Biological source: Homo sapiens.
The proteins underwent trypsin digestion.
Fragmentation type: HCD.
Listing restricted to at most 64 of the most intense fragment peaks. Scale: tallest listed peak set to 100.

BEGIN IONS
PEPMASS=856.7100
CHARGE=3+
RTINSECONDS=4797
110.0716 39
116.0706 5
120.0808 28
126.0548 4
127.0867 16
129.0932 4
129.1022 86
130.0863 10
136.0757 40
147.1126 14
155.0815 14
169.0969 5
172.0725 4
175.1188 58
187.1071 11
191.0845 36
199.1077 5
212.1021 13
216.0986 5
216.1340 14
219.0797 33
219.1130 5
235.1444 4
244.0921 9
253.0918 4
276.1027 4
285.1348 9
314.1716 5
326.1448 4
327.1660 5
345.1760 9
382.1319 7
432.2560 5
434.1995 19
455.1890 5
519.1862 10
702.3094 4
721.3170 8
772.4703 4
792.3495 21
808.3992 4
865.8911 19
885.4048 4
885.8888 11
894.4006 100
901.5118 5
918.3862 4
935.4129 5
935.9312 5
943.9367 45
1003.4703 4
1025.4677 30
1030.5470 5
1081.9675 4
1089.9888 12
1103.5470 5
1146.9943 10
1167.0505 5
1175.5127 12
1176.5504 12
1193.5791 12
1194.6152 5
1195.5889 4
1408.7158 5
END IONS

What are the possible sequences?
1) M(ox)AGNEYVGFSNATFQSERESGDR (99%)

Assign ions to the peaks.
120.0808 -> Imm-F | 136.0757 -> Imm-Y | 155.0815 -> b2-CH4SO+ | 172.0725 -> GN internal | 175.1188 -> y1+ | 191.0845 -> a2+ | 212.1021 -> b3-CH4SO+ | 216.0986 -> QS internal | 219.0797 -> b2+ | 244.0921 -> NE internal | 276.1027 -> b3+ | 326.1448 -> b4-CH4SO+ | 434.1995 -> y4+ | 455.1890 -> b5-CH4SO+ | 519.1862 -> b5+ | 702.3094 -> y6-NH3+ | 792.3495 -> y14++ | 865.8911 -> y15++ | 885.8888 -> y16-NH3++ | 894.4006 -> y16++ | 918.3862 -> y8-NH3+ | 935.4129 -> y8+ | 943.9367 -> y17++ | 1025.4677 -> y18++ | 1089.9888 -> y19++ | 1175.5127 -> y21++

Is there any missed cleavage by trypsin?
The enzyme failed to cut after R18, giving a count of 1.

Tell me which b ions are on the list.
b2, b3 and b5.

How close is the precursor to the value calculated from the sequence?
Referenced to the computed m/z of 856.7067, the error is +3.8 ppm.

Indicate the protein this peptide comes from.
Glutaminase kidney isoform, mitochondrial (GLS, O94925), residues 365 to 387.